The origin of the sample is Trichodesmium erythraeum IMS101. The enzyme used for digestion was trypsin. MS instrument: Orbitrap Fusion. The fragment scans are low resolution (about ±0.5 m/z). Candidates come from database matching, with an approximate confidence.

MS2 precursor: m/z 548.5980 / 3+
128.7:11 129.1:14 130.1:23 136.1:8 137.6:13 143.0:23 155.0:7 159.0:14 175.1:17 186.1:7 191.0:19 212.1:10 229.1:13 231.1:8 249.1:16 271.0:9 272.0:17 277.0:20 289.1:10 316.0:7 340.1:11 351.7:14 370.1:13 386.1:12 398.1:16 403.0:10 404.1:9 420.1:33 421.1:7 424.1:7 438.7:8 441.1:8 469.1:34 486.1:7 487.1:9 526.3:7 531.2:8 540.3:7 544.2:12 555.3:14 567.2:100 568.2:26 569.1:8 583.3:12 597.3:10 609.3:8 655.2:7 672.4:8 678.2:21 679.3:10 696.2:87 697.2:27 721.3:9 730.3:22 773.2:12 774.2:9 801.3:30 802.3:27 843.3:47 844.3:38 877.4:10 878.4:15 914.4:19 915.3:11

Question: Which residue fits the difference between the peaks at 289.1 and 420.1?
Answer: The gap comes to 131.0. The residue that fits is methionine (M), residue mass 131.0.

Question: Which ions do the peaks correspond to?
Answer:
175.1	y1
289.1	y2
420.1	y3
567.2	y4
696.2	y5
843.3	y6
914.4	y7
544.2	b6
730.3	b7
801.3	b8
272.0	y2-NH3
469.1	b5-H2O
526.3	b6-H2O
678.2	b12^2 or y5-H2O
159.0	imm. W
421.1	y3+i
568.2	y4+i
697.2	y5+i
915.3	y7+i

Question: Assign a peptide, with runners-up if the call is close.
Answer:
#1 FGKPGGWAFEFMNR | 0.99